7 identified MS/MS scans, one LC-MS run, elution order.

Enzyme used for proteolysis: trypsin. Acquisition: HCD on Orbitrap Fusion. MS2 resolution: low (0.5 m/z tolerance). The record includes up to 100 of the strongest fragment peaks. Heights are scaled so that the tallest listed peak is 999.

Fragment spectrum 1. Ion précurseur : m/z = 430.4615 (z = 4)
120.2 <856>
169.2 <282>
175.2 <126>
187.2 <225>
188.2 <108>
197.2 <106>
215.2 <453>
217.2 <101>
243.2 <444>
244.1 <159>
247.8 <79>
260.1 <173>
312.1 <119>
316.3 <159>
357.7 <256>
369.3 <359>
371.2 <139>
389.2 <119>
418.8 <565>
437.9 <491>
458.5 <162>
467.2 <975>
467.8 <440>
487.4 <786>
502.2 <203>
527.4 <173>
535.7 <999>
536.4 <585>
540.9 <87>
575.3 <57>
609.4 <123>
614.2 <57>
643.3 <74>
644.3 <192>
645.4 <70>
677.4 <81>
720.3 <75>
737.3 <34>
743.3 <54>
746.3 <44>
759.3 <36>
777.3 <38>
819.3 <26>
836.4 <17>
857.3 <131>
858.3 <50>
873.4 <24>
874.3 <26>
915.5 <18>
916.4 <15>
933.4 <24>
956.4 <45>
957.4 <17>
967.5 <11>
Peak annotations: y2+ (312.1) | y4++ (316.3) | y6+ (874.3) | y6++ (437.9) | y7++ (487.4) | y8++ (535.7) | y8+++ (357.7) | y9++ (609.4) | b2+ (243.2) | b5+ (502.2) | b7+ (746.3) | y4-NH3+ (614.2) | y5-NH3+ (743.3) | y6-NH3+ (857.3) | y7-NH3+ (956.4) | a2+ (215.2) | immonium F (120.2) | y6-NH3+ 13C (858.3) | y7-NH3+ 13C (957.4)
Proposed peptides:
1) IESGDFPVNEYRRH: 99%
Molecular formula: C75H111N23O24 | Calculated monoisotopic mass: 1717.8172 Da | Order taken from the database: I1-E2, S3-D5, N9-E10, Y11-R12, R13-H14

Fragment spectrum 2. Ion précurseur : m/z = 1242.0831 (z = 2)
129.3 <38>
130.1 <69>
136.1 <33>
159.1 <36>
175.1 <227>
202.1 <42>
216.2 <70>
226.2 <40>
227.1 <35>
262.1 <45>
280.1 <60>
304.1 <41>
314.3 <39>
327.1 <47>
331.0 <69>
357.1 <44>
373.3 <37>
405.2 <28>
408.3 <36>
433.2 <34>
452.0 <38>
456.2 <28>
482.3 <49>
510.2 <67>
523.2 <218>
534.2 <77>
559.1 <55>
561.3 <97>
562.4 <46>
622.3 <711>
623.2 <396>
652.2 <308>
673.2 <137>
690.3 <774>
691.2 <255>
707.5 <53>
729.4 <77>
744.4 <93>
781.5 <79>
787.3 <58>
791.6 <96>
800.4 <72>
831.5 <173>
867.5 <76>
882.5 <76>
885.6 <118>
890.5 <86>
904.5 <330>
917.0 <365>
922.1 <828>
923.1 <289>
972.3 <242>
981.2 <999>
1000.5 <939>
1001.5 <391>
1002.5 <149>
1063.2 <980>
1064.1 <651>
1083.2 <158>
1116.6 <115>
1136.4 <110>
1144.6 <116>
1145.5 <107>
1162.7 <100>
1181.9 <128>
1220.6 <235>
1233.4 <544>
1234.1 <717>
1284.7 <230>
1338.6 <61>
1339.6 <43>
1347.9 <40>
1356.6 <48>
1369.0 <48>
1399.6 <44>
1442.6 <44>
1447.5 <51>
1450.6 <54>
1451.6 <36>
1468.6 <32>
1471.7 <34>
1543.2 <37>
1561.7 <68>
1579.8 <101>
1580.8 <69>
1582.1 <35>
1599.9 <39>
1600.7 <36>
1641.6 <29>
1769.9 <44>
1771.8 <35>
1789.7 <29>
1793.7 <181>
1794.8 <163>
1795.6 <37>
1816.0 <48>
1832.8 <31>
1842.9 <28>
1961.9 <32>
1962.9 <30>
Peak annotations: y1+ (175.1) | y2+ (304.1) | y3+ (405.2) | y4+ (561.3) | y5+ (690.3) | y9+ (1116.6) | y17++ (981.2) | b3+ (280.1) | b5+ (523.2) | b6+ (652.2) | b14+ (1468.6) | b17+ (1793.7) | y5-NH3+ (673.2) | y6-H2O+ (787.3) | y13-NH3+ (1442.6) | b3-H2O+ (262.1) | b14-H2O+ (1450.6) | precursor-H2O++ (1233.4) | y4+ 13C (562.4) | y5+ 13C (691.2) | b17+ 13C (1794.8)
Proposed peptides:
1) AAHQDEPQFGAQSTPLDERTER: 99%
Molecular formula: C103H159N33O39 | Calculated monoisotopic mass: 2482.1473 Da | Order taken from the database: A1-H3, Q4-D5, P7-S13, P15-D17

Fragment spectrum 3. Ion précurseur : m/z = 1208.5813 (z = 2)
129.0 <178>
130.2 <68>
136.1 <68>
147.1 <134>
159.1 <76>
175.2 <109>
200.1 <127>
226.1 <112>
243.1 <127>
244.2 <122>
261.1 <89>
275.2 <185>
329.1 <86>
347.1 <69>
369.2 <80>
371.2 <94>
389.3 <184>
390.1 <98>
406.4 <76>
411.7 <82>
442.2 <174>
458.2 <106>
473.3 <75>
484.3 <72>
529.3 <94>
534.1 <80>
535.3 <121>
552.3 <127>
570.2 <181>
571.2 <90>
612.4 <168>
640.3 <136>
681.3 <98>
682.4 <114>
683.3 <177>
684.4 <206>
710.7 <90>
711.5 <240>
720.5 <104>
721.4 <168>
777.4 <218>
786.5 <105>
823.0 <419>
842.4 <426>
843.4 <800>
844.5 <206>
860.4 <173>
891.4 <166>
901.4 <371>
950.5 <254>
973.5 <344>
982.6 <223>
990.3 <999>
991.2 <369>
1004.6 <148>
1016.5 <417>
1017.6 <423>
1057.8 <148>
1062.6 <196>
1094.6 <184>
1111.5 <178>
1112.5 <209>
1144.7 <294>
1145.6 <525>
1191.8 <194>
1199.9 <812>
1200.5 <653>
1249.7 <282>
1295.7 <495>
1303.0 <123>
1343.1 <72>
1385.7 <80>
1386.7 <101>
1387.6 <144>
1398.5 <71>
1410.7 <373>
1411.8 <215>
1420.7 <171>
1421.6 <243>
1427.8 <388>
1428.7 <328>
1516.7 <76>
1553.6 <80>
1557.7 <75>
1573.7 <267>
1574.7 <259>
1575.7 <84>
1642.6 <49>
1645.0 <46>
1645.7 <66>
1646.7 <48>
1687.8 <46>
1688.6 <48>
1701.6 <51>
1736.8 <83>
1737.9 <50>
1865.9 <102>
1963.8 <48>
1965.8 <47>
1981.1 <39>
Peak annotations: y1+ (147.1) | y2+ (275.2) | y3+ (389.3) | y4+ (552.3) | y6+ (843.4) | y14+ (1687.8) | b4+ (458.2) | b5+ (529.3) | b8+ (786.5) | b9+ (901.4) | b10+ (1057.8) | b11+ (1144.7) | b13+ (1387.6) | b15+ (1573.7) | b16+ (1736.8) | y1-H2O+ (129.0) | y3-H2O+ (371.2) | y4-H2O+ (534.1) | y4-NH3+ (535.3) | b3-H2O+ (369.2) | b7-H2O+ (711.5) | precursor-H2O++ (1199.9) | precursor-NH3++ (1200.5) | immonium Y (136.1) | immonium W (159.1) | y6+ 13C (844.5) | b15+ 13C (1574.7) | y14+ 13C (1688.6) | b16+ 13C (1737.9)
Proposed peptides:
1) VTWAASLGDRSENADYQYNKK: 99%
Molecular formula: C105H158N30O36 | Calculated monoisotopic mass: 2415.1455 Da | Order taken from the database: V1-A4, S6-L7, E12-N13, A14-D15

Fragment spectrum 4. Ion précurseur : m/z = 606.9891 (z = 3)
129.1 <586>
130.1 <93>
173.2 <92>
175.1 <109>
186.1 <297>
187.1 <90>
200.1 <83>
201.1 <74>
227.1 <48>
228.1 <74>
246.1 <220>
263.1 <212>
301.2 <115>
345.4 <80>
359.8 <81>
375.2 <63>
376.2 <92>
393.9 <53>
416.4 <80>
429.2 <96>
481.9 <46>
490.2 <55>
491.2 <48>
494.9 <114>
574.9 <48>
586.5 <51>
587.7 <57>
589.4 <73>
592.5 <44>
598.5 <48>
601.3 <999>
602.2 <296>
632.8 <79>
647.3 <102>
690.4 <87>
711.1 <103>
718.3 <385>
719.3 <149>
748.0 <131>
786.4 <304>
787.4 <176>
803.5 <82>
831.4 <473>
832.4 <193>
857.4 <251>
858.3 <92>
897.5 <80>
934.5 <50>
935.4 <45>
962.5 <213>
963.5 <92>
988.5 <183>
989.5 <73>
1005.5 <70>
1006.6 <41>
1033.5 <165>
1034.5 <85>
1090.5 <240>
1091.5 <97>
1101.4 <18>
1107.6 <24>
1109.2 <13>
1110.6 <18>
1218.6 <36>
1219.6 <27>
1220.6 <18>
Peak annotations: y1+ (175.1) | y2+ (246.1) | y3+ (375.2) | y5+ (601.3) | y5++ (301.2) | y7+ (786.4) | y7++ (393.9) | y8+ (857.4) | y8++ (429.2) | y9+ (988.5) | y9++ (494.9) | y10+ (1101.4) | b3++ (186.1) | b5+ (647.3) | b6+ (718.3) | b6++ (359.8) | b7+ (831.4) | b7++ (416.4) | b8+ (962.5) | b8++ (481.9) | b9+ (1033.5) | b10+ (1090.5) | b11+ (1218.6) | y2-H2O+ (228.1) | a7+ (803.5) | y5+ 13C (602.2) | b6+ 13C (719.3) | b7+ 13C (832.4) | y8+ 13C (858.3) | b8+ 13C (963.5) | y9+ 13C (989.5) | b9+ 13C (1034.5) | b10+ 13C (1091.5) | b11+ 13C (1219.6)
Proposed peptides:
1) TRIFEAIMAGKPEEAR: 99%
Molecular formula: C79H131N23O24S | Calculated monoisotopic mass: 1817.9458 Da | Order taken from the database: T1-I3, F4-E5, P12-E13

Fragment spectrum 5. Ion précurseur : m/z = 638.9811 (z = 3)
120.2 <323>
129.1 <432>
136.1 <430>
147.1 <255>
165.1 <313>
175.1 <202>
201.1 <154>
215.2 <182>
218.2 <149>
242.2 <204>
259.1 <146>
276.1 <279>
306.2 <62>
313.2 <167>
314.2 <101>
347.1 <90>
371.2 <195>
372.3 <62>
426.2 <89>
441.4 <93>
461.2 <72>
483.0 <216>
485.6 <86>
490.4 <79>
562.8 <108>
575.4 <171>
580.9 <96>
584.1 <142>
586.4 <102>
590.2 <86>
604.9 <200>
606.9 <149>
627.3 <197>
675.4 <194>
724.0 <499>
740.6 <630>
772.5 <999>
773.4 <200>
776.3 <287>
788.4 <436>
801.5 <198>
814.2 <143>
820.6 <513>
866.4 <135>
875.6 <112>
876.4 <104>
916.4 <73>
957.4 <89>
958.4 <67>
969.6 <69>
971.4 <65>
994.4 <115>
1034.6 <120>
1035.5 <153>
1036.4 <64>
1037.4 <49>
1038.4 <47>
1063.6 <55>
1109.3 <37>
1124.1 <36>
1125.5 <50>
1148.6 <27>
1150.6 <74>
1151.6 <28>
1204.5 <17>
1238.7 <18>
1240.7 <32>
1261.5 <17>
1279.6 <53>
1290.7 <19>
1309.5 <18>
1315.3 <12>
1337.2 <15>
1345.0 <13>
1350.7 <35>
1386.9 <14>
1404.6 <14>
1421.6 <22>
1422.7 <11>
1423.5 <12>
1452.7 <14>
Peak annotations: y1+ (147.1) | y2+ (218.2) | y5+ (590.2) | y7+ (866.4) | y8+ (994.4) | y10+ (1150.6) | y11+ (1279.6) | y12+ (1350.7) | y13+ (1421.6) | y15++ (820.6) | b2+ (276.1) | b3+ (347.1) | b11++ (606.9) | y1-H2O+ (129.1) | y2-NH3+ (201.1) | y16-H2O++ (875.6) | b2-NH3+ (259.1) | immonium F (120.2) | immonium Y (136.1) | y10+ 13C (1151.6) | y13+ 13C (1422.7)
Proposed peptides:
1) FQAM[+15.9949]AAEGVKYLEENAK: 99%
Molecular formula: C84H131N21O28S | Calculated monoisotopic mass: 1913.9193 Da | Order taken from the database: F1-Q2, G8-V9, E13-N15

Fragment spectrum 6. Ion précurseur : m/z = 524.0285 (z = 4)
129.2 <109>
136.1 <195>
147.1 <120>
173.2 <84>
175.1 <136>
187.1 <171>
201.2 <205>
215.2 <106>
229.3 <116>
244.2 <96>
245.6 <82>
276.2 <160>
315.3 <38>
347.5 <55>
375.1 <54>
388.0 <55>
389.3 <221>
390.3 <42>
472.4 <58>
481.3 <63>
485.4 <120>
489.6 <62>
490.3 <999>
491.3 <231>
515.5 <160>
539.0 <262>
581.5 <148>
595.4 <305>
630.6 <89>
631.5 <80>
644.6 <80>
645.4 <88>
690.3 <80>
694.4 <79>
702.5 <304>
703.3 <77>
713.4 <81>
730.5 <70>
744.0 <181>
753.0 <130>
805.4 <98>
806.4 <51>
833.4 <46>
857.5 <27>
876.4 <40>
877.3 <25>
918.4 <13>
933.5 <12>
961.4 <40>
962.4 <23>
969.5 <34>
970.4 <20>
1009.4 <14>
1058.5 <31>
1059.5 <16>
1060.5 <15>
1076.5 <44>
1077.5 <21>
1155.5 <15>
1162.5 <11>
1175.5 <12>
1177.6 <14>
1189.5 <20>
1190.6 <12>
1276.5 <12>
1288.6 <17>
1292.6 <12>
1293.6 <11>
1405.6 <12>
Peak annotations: y1+ (175.1) | y2+ (276.2) | y3+ (389.3) | y4+ (490.3) | y4++ (245.6) | y6+ (690.3) | y7+ (805.4) | b2+ (229.3) | b8+ (961.4) | b8++ (481.3) | b9+ (1076.5) | b9++ (539.0) | b10+ (1189.5) | b10++ (595.4) | b11+ (1288.6) | b12++ (702.5) | b13++ (753.0) | b9-H2O+ (1058.5) | b13-H2O++ (744.0) | a2+ (201.2) | y3+ 13C (390.3) | y4+ 13C (491.3) | y7+ 13C (806.4) | b8+ 13C (962.4) | b9+ 13C (1077.5) | b10+ 13C (1190.6)
Proposed peptides:
1) VEERFKGDDIVDTVTLTR: 99%
Molecular formula: C90H149N25O32 | Calculated monoisotopic mass: 2092.0800 Da | Order taken from the database: V1-E2, E3-D8

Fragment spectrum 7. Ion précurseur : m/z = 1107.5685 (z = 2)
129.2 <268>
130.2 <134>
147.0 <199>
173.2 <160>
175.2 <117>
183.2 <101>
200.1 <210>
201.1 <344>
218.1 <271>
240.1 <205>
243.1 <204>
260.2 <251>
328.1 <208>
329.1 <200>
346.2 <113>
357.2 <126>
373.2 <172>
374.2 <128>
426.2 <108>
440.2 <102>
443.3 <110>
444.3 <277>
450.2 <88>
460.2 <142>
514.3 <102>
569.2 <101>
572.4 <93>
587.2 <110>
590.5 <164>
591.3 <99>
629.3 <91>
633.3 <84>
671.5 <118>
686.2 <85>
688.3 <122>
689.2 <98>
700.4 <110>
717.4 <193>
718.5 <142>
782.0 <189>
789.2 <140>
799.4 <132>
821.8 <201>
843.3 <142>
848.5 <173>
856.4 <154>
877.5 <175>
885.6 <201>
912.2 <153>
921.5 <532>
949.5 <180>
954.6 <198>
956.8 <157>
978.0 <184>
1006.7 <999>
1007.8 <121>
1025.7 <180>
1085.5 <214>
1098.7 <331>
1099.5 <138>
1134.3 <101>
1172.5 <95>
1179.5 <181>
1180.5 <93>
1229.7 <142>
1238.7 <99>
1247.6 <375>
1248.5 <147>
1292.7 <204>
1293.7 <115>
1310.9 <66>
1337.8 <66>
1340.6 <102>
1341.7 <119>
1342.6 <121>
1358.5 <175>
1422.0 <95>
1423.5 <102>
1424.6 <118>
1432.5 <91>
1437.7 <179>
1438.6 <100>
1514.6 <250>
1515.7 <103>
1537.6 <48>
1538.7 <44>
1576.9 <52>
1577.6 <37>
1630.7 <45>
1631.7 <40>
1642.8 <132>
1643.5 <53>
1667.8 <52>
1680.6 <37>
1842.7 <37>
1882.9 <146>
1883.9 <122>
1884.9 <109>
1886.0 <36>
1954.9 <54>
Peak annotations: y1+ (147.0) | y2+ (260.2) | y3+ (373.2) | y4+ (444.3) | y5+ (572.4) | y6+ (700.4) | y7+ (799.4) | y8+ (856.4) | y18++ (949.5) | y19++ (1006.7) | b10+ (1085.5) | b11+ (1172.5) | b12+ (1229.7) | b13+ (1358.5) | b15+ (1514.6) | b16+ (1642.8) | b16++ (821.8) | b18++ (921.5) | b19+ (1954.9) | y1-H2O+ (129.2) | y2-NH3+ (243.1) | b13-H2O+ (1340.6) | b13-NH3+ (1341.7) | a2+ (175.2) | precursor-H2O++ (1098.7) | b13-NH3+ 13C (1342.6) | b15+ 13C (1515.7)
Proposed peptides:
1) SDNPSITRDVSGEGVQQALLK: 99%
Molecular formula: C92H156N28O35 | Calculated monoisotopic mass: 2213.1288 Da | Order taken from the database: S1-D2, P4-V10